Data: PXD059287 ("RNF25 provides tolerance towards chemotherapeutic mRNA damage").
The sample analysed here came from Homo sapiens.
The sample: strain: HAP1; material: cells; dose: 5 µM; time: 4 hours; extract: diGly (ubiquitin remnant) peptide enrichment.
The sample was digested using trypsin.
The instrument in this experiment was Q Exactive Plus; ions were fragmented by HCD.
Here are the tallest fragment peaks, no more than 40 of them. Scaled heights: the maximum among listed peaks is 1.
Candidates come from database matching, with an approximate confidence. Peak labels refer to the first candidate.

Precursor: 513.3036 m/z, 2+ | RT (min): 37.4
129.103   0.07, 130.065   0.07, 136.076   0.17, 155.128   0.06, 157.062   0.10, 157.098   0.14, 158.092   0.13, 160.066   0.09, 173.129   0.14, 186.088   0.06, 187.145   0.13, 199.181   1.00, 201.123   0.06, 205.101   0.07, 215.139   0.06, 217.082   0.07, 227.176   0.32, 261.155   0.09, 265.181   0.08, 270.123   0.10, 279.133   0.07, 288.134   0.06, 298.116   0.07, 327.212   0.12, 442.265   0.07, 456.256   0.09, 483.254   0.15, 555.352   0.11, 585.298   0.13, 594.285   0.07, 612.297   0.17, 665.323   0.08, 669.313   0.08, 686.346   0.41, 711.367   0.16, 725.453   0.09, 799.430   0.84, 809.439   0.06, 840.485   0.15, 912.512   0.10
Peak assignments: 155.128 is y(1) +K[+8.0142], 327.212 is y(3) +TA, 456.256 is y(4) +E, 585.298 is y(5) +E, 686.346 is y(6) +T, 799.430 is y(7) +I, 912.512 is y(8) +I, 227.176 is b(2) +LI, 669.313 is y(6)-NH3, 199.181 is a(2), 187.145 is int(IT-CO), 215.139 is int(IT)
Rank 1: LIITEETAK[+8.0142]
Confidence: secure
Next best: none
PTMs: a heavy SILAC label on K9
Formula: C39[13C]6H80N8[15N]2O16
Intensity explained: 55%
Organism: Homo sapiens
Neutral mass: 1024.593 Da